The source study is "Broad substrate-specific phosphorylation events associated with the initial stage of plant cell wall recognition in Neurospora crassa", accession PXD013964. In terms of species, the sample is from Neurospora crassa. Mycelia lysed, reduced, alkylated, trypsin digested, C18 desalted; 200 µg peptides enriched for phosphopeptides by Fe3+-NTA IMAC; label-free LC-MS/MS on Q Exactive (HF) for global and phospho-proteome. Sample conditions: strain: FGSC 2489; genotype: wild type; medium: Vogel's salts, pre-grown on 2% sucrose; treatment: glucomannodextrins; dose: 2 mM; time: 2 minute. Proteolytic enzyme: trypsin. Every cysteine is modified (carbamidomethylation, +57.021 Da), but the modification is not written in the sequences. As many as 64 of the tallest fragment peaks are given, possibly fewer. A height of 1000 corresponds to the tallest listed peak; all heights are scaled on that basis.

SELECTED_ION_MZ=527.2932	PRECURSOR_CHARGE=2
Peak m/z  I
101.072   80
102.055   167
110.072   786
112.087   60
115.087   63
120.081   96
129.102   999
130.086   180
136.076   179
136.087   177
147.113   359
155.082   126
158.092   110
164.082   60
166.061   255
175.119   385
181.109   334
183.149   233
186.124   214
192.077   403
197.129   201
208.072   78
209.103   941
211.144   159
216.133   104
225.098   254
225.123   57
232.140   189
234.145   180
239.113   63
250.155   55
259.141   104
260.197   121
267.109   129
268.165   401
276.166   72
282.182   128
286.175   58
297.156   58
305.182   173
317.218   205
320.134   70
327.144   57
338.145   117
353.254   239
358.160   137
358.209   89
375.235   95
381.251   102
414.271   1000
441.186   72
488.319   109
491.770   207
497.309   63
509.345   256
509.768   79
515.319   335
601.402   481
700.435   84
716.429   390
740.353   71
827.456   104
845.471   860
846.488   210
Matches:
1) AHEDLIVTR, probable
Formula: C45H76N14O15 | Precursor mass error: +9.9 ppm | Intensity explained: 40% | Bonds covered: 8 of 8 | Observed mass: 1052.572 Da
Annotated peaks:
- immonium E, 102.055
- immonium H, 110.072
- immonium R-NH3, 112.087
- y1-NH3, 158.092
- y1, 175.119
- a2, 181.109
- b2, 209.103
- y2-NH3, 259.141
- y2, 276.166
- b3-H2O, 320.134
- b3, 338.145
- internal EDL, 358.160
- y3-NH3, 358.209
- y3, 375.235
- y4, 488.319
- y8^2, 491.770
- y5, 601.402
- y6, 716.429
- y7-H2O, 827.456
- y7, 845.471